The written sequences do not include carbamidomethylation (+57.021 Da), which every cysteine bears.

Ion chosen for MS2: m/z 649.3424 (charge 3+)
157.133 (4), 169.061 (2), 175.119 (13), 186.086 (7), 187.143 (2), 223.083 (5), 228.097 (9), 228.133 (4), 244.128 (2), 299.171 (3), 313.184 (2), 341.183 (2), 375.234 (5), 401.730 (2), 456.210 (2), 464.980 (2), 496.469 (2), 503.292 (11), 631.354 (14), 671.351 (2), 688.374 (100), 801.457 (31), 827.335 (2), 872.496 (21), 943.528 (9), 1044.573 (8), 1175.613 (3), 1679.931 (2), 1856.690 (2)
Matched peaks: y1 +R at 175.119, y3 +SI at 375.234, y4 +Q at 503.292, y5 +Q at 631.354, y6 +G at 688.374, y7 +L at 801.457, y8 +A at 872.496, y9 +A at 943.528, y10 +T at 1044.573, y11 +M at 1175.613, y6-NH3 at 671.351, b3-H2O at 228.097, b4-H2O at 341.183, b5-NH3 at 456.210, int(GQ) at 186.086, int(LN) at 228.133, int(TAA) at 244.128, int(IGQ) at 299.171, int(AALG) at 313.184
Peptide matches:
1) GSTLNIGQMTAALGQQSIR (near certain)
Elemental formula: C80H140N26O28S
Calculated monoisotopic mass: 1945.0051 Da
Cleavages seen: 10 of 18
From protein: Multifunctional fusion protein (rpoA, A0A060HJ87)
Position in protein: 785-803
Species: Nitrososphaera viennensis
Measured neutral mass: 1945.005 Da
Stretches of unproven order: G1-Q8, S17-I18

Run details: Source organism: Nitrososphaera viennensis EN76. Recorded for this sample: strain: EN76; material: cells; treatment: copper limitation (TETA chelator); time: 13 days; extract: TRIzol protein extract. Proteins were cut into peptides with trypsin. Data acquired on Q Exactive Plus. Note that fragments of known charge are reported as if singly charged.